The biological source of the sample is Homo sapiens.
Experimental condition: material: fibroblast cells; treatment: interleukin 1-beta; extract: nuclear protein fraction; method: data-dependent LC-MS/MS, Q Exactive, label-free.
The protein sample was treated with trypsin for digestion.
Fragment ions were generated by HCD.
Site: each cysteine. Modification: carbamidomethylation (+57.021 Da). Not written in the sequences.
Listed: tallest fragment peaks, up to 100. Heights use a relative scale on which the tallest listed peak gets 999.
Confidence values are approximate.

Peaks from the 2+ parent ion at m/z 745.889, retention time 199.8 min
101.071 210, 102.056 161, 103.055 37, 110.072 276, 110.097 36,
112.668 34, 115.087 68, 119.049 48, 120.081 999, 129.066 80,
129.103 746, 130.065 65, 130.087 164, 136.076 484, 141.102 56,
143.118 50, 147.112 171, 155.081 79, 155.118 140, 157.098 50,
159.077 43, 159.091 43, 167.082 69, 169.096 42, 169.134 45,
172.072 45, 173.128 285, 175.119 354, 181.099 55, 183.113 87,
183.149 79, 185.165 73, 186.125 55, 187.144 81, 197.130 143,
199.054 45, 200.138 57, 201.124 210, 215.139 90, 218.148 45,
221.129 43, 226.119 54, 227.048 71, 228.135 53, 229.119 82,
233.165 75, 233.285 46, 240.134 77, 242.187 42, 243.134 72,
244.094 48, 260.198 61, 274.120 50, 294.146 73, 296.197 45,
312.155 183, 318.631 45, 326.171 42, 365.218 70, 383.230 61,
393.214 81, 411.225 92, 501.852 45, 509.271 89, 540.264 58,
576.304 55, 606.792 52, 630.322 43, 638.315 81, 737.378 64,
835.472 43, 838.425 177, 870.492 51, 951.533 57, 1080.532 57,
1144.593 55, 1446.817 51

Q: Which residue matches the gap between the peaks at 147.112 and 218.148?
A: Delta = 71.036; match: alanine (A) (residue mass 71.037).

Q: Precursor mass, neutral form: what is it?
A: Multiplying (m/z − 1.00728) by 2 gives a neutral mass of 1489.763 Da.

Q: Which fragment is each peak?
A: {"y1 +K": 147.112, "y2 +A": 218.148, "y3 +F": 365.218, "y5 +GS": 509.271, "y6 +E": 638.315, "y7 +V": 737.378, "y8 +T": 838.425, "y9 +L": 951.533, "b3 +[Gln->pyro-Glu]-QVT": 312.155, "b4 +V": 411.225, "b5 +E": 540.264, "y1-H2O": 129.103, "y1-NH3": 130.087, "y2-H2O": 200.138, "y2-NH3": 201.124, "b3-H2O": 294.146, "b4-H2O": 393.214, "b8-H2O": 835.472, "a2": 183.113, "a4": 383.230, "imm(Q)": 101.071, "imm(E)": 102.056, "imm(F)": 120.081}

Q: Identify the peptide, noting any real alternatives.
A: [Gln->pyro-Glu]-QVTVELTVEGSFAK (confident)

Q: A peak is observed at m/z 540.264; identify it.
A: Peak at m/z 540.264, assigned b5: the first 5 residues (QVTVE), charge 1+.

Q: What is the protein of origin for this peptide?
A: Myosin light chain kinase, smooth muscle (MYLK, Q15746), residues 116 to 129.

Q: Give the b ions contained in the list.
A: b3, b4 and b5.